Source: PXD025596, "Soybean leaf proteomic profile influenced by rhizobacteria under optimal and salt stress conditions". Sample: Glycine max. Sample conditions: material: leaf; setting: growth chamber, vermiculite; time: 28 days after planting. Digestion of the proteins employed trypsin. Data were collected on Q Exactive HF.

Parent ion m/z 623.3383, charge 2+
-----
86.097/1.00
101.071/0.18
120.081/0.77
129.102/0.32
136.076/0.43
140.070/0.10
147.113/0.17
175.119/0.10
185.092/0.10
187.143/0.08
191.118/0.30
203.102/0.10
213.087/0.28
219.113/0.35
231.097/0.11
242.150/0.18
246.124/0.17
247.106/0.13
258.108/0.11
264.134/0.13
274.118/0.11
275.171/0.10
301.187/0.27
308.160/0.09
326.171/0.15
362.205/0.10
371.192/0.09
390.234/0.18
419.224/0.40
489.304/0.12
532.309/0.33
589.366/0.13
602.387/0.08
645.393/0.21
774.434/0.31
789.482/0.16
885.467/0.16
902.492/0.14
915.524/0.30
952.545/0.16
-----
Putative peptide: ETLQEIIGSGAK [confident, 99%]
Molecular formula: C53H92N14O20
Theoretical neutral mass: 1244.6612 Da
Share of listed intensity explained: 51%
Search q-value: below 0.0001
Peak annotations: 86.097 imm. L/I; 419.224 y5; 532.309 y6; 129.102 y1-H2O; 774.434 y8; 213.087 b2-H2O; 645.393 y7; 242.150 int(LQ); 101.071 imm. Q; 147.113 y1; 885.467 y9-NH3; 326.171 b3-H2O; 902.492 y9; 231.097 b2; 258.108 int(QE); 275.171 y3; 203.102 a2; 362.205 y4; 371.192 int(LQE)
Likely co-fragmented peptide: FAIGQQLVGSVK, charge 2, m/z 623.86; its peaks: 219.113 b2; 390.234 y4; 489.304 y5; 602.387 y6; 915.524 y9